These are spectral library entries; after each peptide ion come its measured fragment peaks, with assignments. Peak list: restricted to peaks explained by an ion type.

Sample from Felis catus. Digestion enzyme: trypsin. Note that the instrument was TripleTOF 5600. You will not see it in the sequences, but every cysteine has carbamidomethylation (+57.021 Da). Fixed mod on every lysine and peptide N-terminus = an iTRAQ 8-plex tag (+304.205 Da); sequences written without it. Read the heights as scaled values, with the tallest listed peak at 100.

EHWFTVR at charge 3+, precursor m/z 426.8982
110.0723	100	imm. H
158.0942	17	y1-NH3
159.0933	58	imm. W
175.1196	31	y1
231.1128	8	int(FT-H2O)
249.1245	8	int(FT)
305.2134	12	tag ion
375.2355	10	y3
434.2564	28	b1
504.2939	6	y4-H2O
522.3044	22	y4
708.3873	17	y5
Match confidence: near certain, 99%

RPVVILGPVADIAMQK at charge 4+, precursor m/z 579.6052
305.2107	22	tag ion
383.1935	25	int(PVAD)
451.3229	60	y1
618.4111	18	b9^2
710.4153	21	y3
869.5893	29	b5
954.6794	20	a6
982.6708	21	b6
1039.6932	100	b7
1421.8781	61	b11
Match confidence: near certain, 99%

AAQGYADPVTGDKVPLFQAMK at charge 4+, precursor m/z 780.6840
136.0773	50	imm. Y
169.1351	25	int(PV-CO)
183.1510	27	int(PL-CO)
197.1298	15	int(PV)
211.1462	26	int(PL)
305.2149	31	tag ion
376.2439	58	b1
447.2836	46	b2
451.3176	60	y1
575.3527	49	b3
582.3590	30	y2
632.3711	85	b4
653.3986	33	y3
767.4370	16	a5
795.4387	16	b5
866.4690	23	b6
981.4837	100	b7
1138.6499	31	y7
1982.0774	14	b14
Match confidence: near certain, 99%

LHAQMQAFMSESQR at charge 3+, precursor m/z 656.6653
110.0718	100	imm. H
158.0910	21	y1-NH3
175.1197	64	y1
305.2111	41	tag ion
418.2993	78	b1
434.2528	16	b5-H2O^2
555.3508	30	b2
606.2883	30	y5
626.3934	19	b3
737.3173	19	y6
754.4492	41	b4
884.3949	32	y7
955.4288	22	y8
1013.5634	22	b6
1214.5209	16	y10
Match confidence: near certain, 99%